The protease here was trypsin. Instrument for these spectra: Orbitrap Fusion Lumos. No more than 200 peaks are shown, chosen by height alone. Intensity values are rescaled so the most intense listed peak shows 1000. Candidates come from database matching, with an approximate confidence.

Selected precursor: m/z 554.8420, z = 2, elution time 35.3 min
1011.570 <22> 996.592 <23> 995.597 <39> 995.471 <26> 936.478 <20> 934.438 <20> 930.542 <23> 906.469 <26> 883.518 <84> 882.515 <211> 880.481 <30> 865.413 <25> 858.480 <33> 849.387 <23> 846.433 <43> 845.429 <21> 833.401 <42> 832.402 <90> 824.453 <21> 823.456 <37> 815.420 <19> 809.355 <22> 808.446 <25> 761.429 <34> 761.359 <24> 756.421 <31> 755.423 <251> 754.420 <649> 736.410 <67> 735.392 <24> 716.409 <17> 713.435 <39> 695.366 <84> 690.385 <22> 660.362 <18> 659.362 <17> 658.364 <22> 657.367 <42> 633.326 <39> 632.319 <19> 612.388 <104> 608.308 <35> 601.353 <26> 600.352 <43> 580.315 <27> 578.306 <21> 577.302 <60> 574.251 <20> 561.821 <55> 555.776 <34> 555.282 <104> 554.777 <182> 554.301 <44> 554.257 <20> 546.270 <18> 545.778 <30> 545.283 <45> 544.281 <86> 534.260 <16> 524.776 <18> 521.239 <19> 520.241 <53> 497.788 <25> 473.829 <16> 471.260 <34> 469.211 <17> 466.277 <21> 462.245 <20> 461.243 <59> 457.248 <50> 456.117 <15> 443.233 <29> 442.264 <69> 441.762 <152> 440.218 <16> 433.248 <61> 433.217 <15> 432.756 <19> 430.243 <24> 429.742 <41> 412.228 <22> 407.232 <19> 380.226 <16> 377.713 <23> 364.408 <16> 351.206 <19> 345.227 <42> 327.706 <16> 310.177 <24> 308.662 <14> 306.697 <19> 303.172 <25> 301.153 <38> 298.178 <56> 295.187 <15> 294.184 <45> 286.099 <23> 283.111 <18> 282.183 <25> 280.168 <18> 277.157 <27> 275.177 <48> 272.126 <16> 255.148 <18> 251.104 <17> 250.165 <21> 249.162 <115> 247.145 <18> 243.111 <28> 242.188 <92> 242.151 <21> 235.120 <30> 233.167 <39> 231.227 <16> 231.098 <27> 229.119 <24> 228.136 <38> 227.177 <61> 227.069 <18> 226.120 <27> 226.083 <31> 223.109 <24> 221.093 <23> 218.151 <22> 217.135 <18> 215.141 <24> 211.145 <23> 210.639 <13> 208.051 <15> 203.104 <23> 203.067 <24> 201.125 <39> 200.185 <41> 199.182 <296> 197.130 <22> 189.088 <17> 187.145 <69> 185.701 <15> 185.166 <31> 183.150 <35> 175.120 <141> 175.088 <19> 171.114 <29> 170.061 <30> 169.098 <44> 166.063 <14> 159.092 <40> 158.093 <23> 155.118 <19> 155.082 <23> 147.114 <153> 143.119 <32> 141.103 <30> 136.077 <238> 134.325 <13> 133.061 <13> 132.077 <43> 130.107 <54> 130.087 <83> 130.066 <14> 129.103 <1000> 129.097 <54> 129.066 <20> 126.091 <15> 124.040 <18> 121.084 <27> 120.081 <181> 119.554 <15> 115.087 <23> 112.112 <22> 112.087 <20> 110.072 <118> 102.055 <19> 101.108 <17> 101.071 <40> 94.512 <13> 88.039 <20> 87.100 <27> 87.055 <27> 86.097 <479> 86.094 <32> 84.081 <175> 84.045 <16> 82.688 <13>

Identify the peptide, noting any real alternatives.
  LLKPLSYFK: 99%

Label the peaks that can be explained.
- y1+ +K, 147.114
- y2+ +F, 294.184
- y3+ +Y, 457.248
- y4+ +S, 544.281
- y5+ +L, 657.367
- y6+ +P, 754.420
- y6++, 377.713
- y7+ +K, 882.515
- y7++, 441.762
- y8+ +L, 995.597
- b2+ +LL, 227.177
- y1-H2O+, 129.103
- y1-NH3+, 130.087
- y2-NH3+, 277.157
- y3-NH3+, 440.218
- y6-H2O+, 736.410
- y7-H2O++, 432.756
- y7-NH3++, 433.248
- b4-NH3++, 218.151
- a2+, 199.182
- internal PL-CO, 183.150
- internal LS, 201.125
- internal PL, 211.145
- internal SY-CO, 223.109
- internal LK, 242.188
- internal SY, 251.104
- internal PLS-H2O, 280.168
- internal PLS, 298.178
- internal PLSY, 461.243
- internal PLSYF, 608.308
- immonium K-NH3, 84.081
- immonium L/I, 86.097
- immonium K, 101.108
- immonium F, 120.081
- immonium Y, 136.077
- immonium L/I M+1, 87.100
- immonium F M+1, 121.084
- y1-H2O+ M+1, 130.107
- a2+ M+1, 200.185
- y2+ M+1, 295.187
- y7++ M+1, 442.264
- internal PLSY M+1, 462.245
- y4+ M+1, 545.283
- y6+ M+1, 755.423
- y6+ M+2, 756.421
- y7+ M+1, 883.518
- y8+ M+1, 996.592

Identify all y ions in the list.
y1, y2, y3, y4, y5, y6, y7 and y8.

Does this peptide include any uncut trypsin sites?
None.

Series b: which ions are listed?
b2.

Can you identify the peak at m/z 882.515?
The signal at m/z 882.515 corresponds to y7+, namely the last 7 residues (KPLSYFK), charge 1+.